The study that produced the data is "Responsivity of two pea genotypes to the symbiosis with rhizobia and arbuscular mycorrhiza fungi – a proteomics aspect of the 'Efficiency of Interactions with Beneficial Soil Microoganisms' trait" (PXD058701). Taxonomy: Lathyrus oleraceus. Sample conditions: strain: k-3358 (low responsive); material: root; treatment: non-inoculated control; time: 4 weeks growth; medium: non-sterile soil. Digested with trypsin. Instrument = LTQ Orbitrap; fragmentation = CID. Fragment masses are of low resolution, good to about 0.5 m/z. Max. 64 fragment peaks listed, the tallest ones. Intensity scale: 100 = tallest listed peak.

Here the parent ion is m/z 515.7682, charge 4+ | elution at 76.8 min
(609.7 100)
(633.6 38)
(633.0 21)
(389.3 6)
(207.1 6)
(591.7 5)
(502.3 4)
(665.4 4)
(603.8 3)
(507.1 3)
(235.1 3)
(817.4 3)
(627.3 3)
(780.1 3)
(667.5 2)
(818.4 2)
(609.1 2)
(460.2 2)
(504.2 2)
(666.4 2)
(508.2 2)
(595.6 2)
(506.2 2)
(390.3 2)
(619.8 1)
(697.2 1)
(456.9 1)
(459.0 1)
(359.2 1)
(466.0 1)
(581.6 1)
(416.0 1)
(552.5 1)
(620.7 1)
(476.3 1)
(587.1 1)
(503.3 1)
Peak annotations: 389.3 y3 +TLR, 502.3 y4 +I, 665.4 y5 +Y, 633.0 y11++, 609.7 y16+++, 235.1 b2 +YA, 780.1 b14++, 207.1 a2, 390.3 y3 13C, 503.3 y4 13C, 666.4 y5 13C
Candidate: YAGNDFKGKDGLEYITLR
Posterior probability: 0.99
Alternatives: none found
Modified residues: none
Theoretical neutral mass: 2059.0375 Da
Bonds covered: 5 of 17
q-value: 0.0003
Protein: 20 kDa chaperonin, chloroplastic (KIW84_013778, A0A9D5GY82)
Taxon: Pisum sativum
Order taken from the database: Y1-A2, G3-K7, G8-E13, T16-R18